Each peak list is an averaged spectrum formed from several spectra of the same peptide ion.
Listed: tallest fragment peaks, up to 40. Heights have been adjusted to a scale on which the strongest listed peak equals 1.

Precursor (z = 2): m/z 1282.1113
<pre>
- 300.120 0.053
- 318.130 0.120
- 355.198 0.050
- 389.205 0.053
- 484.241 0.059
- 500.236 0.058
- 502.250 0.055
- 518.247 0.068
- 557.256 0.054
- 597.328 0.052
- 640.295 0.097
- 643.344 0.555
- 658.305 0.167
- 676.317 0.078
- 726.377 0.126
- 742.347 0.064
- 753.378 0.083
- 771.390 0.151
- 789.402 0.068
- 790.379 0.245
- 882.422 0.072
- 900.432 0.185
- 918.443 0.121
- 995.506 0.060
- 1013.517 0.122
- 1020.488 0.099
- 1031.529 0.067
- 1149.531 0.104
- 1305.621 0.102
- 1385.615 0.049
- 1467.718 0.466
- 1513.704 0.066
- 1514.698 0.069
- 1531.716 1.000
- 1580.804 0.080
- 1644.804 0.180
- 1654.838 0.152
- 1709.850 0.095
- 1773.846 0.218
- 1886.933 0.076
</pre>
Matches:
  TTDVTGTIELPEGVEM[+15.9949]VMPGDN[+0.9840]IK: 0.55
  TTDVTGTIELPEGVEMVM[+15.9949]PGDN[+0.9840]IK: 0.35
Peak assignments for the first candidate:
m/z 318.130: b3
m/z 518.247: b5
m/z 676.317: b7
m/z 789.402: b8
m/z 918.443: b9
m/z 1031.529: b10
m/z 1514.698: y14-18
m/z 300.120: b3-18
m/z 500.236: b5-18
m/z 557.256: b6-18
m/z 658.305: b7-18
m/z 771.390: b8-18
m/z 900.432: b9-18
m/z 1013.517: b10-18

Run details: The sample comes from Escherichia coli. Fragmentation type: HCD.